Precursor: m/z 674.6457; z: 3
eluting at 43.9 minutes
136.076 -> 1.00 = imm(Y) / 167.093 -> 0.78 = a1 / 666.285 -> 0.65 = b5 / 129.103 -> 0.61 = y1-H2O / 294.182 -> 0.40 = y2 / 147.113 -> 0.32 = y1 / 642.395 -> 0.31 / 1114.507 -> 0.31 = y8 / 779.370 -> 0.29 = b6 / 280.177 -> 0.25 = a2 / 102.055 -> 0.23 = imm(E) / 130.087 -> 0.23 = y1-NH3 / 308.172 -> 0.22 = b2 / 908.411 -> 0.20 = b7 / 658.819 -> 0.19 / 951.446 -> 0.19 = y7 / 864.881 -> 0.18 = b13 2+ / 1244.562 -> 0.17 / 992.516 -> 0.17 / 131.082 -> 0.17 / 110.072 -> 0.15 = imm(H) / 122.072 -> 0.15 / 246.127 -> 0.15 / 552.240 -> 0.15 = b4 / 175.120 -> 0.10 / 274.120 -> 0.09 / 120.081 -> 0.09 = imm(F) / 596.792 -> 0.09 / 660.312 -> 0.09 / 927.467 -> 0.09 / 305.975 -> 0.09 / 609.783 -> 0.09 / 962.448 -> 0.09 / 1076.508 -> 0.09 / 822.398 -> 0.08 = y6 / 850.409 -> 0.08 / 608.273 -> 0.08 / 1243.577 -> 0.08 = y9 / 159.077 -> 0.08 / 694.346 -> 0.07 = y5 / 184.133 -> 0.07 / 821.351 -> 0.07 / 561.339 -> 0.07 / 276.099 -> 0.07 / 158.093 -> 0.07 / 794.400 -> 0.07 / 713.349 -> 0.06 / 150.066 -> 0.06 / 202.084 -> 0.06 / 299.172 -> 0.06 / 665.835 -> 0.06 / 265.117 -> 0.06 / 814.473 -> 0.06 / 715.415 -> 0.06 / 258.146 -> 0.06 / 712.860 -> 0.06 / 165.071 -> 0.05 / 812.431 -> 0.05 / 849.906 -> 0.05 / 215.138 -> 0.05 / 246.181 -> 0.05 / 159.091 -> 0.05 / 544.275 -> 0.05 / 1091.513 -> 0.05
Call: H[+57.0215]LEDNIEYEQERDFK
Certainty: 40%
Could also be: [+57.0215]-HLEDNIEYEQERDFK 30%; something unlisted 30%
The fragments leave the site open.
Measured neutral mass: 2020.915 Da

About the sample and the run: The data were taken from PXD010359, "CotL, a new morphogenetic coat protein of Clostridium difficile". Organism: Clostridioides difficile 630. Experimental condition: strain: 630; material: spores; extract: total spore proteins, urea 8 M. Protein cleavage by trypsin. Fragmentation by HCD; spectra measured on Q Exactive HF.